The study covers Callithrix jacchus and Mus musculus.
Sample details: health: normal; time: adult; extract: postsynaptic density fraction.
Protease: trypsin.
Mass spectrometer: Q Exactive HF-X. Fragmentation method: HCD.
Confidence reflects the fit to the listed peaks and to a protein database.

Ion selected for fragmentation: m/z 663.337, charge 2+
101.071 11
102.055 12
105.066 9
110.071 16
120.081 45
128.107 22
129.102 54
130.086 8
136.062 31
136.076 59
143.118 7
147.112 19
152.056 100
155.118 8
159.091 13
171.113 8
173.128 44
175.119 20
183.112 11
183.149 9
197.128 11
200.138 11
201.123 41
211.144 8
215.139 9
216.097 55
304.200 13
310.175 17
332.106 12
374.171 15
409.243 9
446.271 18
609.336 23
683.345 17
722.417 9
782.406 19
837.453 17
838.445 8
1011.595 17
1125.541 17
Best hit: VTDDLVC[+58.0055]LVYK
Assignment confidence: very strong
Molecular formula: C59H96N12O20S
Calculated monoisotopic mass: 1324.6585 Da
Backbone bonds with an ion: 6 of 10
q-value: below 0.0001
Organism: Callithrix jacchus
Order not fixed by the main ion series: V1-T2, D3-L5, C7-L8
Annotation: 129.102: y(1)-H2O; 130.086: y(1)-NH3; 136.076: Imm-Y; 147.112: y(1); 173.128: a(2); 183.112: b(2)-H2O; 201.123: b(2); 310.175: y(2); 332.106: TDD internal; 374.171: LVC[+58.0055] internal; 409.243: y(3); 683.345: y(5); 782.406: y(6); 1125.541: y(9)